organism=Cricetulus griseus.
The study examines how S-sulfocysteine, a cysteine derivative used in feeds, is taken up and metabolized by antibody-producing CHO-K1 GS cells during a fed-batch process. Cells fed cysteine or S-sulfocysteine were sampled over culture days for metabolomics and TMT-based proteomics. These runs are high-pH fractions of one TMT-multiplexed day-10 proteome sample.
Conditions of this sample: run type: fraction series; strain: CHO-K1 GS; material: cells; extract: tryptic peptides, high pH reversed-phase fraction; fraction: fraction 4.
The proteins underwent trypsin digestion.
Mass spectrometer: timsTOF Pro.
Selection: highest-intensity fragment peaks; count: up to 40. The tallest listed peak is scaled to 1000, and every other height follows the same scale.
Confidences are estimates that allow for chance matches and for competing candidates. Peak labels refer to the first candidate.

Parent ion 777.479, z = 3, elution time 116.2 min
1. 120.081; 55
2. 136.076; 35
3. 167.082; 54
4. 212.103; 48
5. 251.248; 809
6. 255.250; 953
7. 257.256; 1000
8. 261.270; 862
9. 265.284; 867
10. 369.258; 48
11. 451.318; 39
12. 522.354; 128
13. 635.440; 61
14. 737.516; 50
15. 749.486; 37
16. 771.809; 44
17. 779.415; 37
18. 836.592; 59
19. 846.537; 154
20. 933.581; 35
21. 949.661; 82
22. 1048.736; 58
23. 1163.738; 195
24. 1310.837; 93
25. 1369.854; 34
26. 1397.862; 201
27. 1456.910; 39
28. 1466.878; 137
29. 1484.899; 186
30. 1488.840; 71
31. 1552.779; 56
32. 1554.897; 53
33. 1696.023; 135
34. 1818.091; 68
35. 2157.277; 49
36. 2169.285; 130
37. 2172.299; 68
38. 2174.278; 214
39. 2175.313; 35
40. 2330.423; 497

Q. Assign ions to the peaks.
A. y1 (451.318) | y2 (522.354) | y3 (635.440) | y4 (749.486) | y5 (846.537) | y6 (933.581) | b1 (737.516) | b1(2+) (369.258) | b2 (836.592) | b3 (949.661) | b4 (1048.736) | b6 (1310.837) | b7 (1397.862) | b8 (1484.899) | b10 (1696.023) | b8-H2O (1466.878) | a8 (1456.910) | p-NH3(3+) (771.809) | p (2330.423) | Imm-F (120.081)

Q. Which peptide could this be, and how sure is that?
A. (tmtpro)-K(tmtpro)VIVDFSSPNIAK(tmtpro)
Confidence: near certain

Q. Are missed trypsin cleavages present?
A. The count is 1, after K1.

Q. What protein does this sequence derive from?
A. Arginine--tRNA ligase, cytoplasmic (RARS1, P37880), residues 194 to 206 (other genes whose proteins hold it: 1).